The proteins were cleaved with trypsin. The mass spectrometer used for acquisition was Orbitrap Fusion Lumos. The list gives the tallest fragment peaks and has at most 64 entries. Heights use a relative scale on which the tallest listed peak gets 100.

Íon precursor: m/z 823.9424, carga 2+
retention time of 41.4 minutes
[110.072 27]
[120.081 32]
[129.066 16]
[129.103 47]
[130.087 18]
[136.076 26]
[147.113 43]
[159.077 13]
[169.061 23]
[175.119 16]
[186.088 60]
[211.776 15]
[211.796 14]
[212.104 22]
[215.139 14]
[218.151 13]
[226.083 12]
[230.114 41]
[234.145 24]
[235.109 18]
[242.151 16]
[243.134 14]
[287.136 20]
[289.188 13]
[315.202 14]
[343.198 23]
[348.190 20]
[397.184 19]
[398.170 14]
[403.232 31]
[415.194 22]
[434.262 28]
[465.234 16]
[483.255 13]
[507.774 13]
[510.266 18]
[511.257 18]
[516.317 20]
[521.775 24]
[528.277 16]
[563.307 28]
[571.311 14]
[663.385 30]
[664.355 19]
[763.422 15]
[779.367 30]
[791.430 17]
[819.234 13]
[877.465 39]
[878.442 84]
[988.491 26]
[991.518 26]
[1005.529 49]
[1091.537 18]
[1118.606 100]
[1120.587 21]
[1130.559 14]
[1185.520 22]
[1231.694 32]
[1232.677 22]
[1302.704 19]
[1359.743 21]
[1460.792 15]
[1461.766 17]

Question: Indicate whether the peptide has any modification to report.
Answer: None.

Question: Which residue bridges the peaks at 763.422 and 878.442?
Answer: Gap of 115.020 observed, consistent with residue mass 115.027 for aspartate (D).

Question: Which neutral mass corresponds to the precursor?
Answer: 1645.870 Da, the result of (m/z minus 1.00728) times 2.

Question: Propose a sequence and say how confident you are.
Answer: GQTGAILQDTVESLSK 90%

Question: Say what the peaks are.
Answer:
y1: 147.113
y2: 234.145
y4: 434.262
y5: 563.307
y7: 763.422
y8: 878.442
y11: 1232.677
y14: 1461.766
b2: 186.088
b3: 287.136
b5: 415.194
b6: 528.277
y1-H2O: 129.103
y1-NH3: 130.087
y9-H2O: 988.491
b2-NH3: 169.061
b5-H2O: 397.184
b5-NH3: 398.170
b6-H2O: 510.266
b6-NH3: 511.257
int(TGA-H2O): 212.104
int(TGA): 230.114
int(GAI): 242.151
int(TGAI): 343.198

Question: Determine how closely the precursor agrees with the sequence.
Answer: Computed m/z 823.9334, giving +10.9 ppm error.

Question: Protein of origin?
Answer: Bcl-2-like protein 15 (BCL2L15, Q5TBC7), residues 82 to 97.